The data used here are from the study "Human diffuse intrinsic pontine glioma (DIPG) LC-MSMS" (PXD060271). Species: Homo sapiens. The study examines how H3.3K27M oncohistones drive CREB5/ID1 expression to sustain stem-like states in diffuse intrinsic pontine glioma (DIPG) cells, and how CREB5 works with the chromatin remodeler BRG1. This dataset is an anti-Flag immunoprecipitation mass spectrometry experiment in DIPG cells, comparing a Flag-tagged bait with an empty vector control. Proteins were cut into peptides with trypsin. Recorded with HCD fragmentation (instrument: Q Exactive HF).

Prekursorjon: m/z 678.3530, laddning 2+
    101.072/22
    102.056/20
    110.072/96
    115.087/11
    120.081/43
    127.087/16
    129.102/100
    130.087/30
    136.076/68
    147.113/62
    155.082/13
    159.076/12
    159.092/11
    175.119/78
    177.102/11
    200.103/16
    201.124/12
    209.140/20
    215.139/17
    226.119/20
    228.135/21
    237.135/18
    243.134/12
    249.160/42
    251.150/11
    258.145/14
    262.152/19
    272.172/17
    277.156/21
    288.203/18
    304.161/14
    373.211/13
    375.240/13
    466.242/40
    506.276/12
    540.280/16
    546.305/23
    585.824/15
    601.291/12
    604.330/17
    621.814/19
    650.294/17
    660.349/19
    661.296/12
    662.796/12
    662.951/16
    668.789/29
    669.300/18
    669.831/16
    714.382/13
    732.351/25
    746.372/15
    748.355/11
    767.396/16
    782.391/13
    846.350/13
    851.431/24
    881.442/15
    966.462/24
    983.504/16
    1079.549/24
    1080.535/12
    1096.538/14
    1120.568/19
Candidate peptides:
  IYLDHLNNPEK: secure, 99%
Mods: none
Chemical formula: C61H94N16O19
Intensity explained: 44%
Bond coverage: 9 of 10
Protein: WD repeat-containing protein 19 (WDR19, Q8NEZ3)
Protein positions: 930-940
Taxon: Homo sapiens
Measured neutral mass: 1354.691 Da
Identified fragments:
y1 147.113
y3 373.211
y5 601.291
y6 714.382
y7 851.431
y8 966.462
y9 1079.549
y9++ 540.280
y10++ 621.814
b2 277.156
b8 983.504
b9 1080.535
y1-H2O 129.102
y1-NH3 130.087
y2-H2O 258.145
a2 249.160
precursor-NH3++ 669.831
imm. E 102.056
imm. H 110.072
imm. Y 136.076